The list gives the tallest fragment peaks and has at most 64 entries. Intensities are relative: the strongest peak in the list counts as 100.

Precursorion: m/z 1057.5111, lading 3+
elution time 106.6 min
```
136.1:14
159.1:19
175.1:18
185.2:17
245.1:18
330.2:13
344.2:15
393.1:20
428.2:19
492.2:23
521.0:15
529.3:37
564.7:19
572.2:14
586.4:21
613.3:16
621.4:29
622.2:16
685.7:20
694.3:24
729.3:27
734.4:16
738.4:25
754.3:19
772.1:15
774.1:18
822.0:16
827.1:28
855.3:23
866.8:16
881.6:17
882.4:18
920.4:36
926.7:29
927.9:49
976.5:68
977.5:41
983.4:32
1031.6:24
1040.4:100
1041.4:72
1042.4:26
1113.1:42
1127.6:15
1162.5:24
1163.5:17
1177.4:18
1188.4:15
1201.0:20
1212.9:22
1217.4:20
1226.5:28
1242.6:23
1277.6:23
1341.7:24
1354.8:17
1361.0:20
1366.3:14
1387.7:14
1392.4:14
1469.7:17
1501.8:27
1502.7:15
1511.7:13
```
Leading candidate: IAPFVSHNFNNLFSLENWGGATFDVAM[+15.9949]R
Assignment confidence: almost certain, 99%
PTMs: oxidation on M27
Formula: C145H208N38O41S
Monoisotopic mass: 3169.5080 Da
Bonds covered: 14 of 27
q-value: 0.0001
Neutral mass: 3169.511 Da
Order not shown by the fragments: I1-A2, P3-N10, S14-L15, E16-N17, G20-A21, F23-D24, A26-M27
Ions assigned: 175.1 y1 +R, 393.1 y3 +AM[+15.9949], 492.2 y4 +V, 754.3 y6 +FD, 855.3 y7 +T, 428.2 y7^2, 983.4 y9 +GA, 1040.4 y10 +G, 521.0 y10^2, 1226.5 y11 +W, 1469.7 y13 +EN, 185.2 b2 +IA, 1127.6 b10, 564.7 b10^2, 621.4 b11^2 +N, 1354.8 b12 +L, 1501.8 b13 +F, 734.4 b7-H2O, 159.1 Imm-W, 1041.4 y10 M+1, 1502.7 b13 M+1

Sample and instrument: The sample was sourced from Xenopus laevis. Recorded for this sample: material: egg extract; extract: biotinylated H3.3 N-terminal tail peptide pull-down, streptavidin beads. Protease: trypsin. Mass spectrometer: Orbitrap Fusion. Fragmentation method: HCD. Expect fragment mass errors of up to 0.5 m/z.